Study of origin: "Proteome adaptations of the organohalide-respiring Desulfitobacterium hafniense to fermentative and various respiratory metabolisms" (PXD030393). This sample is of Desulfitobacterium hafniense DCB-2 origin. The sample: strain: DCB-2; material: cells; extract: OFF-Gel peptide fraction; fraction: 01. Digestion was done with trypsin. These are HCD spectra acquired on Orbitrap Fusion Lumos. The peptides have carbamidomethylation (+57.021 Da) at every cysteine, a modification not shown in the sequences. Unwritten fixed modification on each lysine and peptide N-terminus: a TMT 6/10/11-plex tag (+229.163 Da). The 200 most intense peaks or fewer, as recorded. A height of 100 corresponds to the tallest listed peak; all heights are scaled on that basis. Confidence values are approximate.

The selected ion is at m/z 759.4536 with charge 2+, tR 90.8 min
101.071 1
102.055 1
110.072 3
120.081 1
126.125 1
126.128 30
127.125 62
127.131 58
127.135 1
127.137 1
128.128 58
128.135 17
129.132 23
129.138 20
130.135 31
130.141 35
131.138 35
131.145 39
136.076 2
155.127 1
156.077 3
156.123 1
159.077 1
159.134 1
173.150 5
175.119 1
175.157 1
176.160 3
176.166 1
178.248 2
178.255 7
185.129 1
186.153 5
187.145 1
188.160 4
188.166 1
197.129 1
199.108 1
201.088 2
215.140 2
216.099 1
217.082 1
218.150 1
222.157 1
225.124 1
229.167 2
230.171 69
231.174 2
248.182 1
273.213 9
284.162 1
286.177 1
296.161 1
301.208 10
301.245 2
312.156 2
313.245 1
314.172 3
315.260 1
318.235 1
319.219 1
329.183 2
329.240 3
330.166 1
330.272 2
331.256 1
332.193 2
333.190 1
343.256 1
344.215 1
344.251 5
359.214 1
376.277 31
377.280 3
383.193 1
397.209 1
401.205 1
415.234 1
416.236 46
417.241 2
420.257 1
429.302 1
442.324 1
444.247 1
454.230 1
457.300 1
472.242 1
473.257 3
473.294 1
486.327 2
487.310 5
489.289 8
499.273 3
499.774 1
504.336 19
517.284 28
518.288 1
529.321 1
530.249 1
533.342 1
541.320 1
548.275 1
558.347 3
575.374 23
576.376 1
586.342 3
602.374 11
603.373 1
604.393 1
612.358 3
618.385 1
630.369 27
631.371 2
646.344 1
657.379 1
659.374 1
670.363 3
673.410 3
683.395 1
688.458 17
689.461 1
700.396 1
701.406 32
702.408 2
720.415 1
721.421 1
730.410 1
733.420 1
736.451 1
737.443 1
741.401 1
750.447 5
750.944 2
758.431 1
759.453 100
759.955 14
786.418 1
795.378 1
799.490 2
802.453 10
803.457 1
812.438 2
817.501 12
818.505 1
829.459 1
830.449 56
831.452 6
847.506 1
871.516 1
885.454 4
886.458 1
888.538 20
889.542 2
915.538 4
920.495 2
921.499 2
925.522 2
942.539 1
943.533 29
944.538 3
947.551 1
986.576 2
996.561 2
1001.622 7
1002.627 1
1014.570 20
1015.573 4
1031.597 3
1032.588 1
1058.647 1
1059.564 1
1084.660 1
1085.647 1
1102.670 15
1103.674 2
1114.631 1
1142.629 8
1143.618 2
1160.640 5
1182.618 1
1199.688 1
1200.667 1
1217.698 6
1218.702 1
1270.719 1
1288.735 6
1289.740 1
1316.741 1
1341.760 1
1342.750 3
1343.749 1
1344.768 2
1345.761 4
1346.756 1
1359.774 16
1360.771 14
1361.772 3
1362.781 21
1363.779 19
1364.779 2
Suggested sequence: ADTLAELAQK
Estimated confidence: 99%
Molecular formula: C61[13C]8H118N14[15N]2O21
Monoisotopic mass: 1516.8867 Da
Precursor error: +3.9 ppm
Intensity explained: 83%
Cleavages seen: 9 of 9
Measured neutral mass: 1516.893 Da
Peak annotations: 759.453 p++, 230.171 whole tag, 127.125 tag reporter, 128.128 tag reporter, 127.131 tag reporter, 830.449 b6, 416.236 b2, 131.145 tag reporter, 130.141 tag reporter, 131.138 tag reporter, 701.406 b5, 130.135 tag reporter, 376.277 y1, 126.128 tag reporter, 943.533 b7, 517.284 b3, 630.369 b4, 575.374 y3, 129.132 tag reporter, 888.538 y6, 129.138 tag reporter, 1014.570 b8, 504.336 y2, 688.458 y4, 128.135 tag reporter, 1102.670 y8, 759.955 p++ M+1, 817.501 y5, 602.374 a4, 301.208 b1, 802.453 a6, 273.213 a1, 1142.629 b9, 489.289 a3, 1001.622 y7, 1217.698 y9, 831.452 b6 M+1, 487.310 y2-NH3, 750.447 p-H2O++, 915.538 a7, 1015.573 b8 M+1, 944.538 b7 M+1, 673.410 a5, 612.358 b4-H2O, 499.273 b3-H2O, 558.347 y3-NH3, 314.172 internal LAE, 377.280 y1 M+1, 799.490 y5-H2O, 631.371 b4 M+1, 201.088 internal AE, 750.944 p-H2O++ M+1, 417.241 b2 M+1, 996.561 b8-H2O, 812.438 b6-H2O, 702.408 b5 M+1, 231.174 whole tag M+1, 486.327 y2-H2O, 312.156 internal DTL-H2O, 889.542 y6 M+1, 1103.674 y8 M+1, 925.522 b7-H2O, 215.140 internal TL, 986.576 a8, 185.129 internal LA, 818.505 y5 M+1, 187.145 internal TL-CO, 127.135 tag reporter, 689.461 y4 M+1, 1114.631 a9, 197.129 internal TL-H2O, 1218.702 y9 M+1, 603.373 a4 M+1, 518.288 b3 M+1, 1002.627 y7 M+1, 576.376 y3 M+1, 401.205 internal DTLA, 683.395 b5-H2O, 286.177 internal TLA, 803.457 a6 M+1, 296.161 internal LAE-H2O, 871.516 y6-NH3, 1200.667 y9-NH3, 217.082 internal DT, 126.125 tag reporter, 330.166 internal DTL, 1199.688 y9-H2O, 1085.647 y8-NH3, 127.137 tag reporter, 102.055 E immonium, 1084.660 y8-H2O, 101.071 Q immonium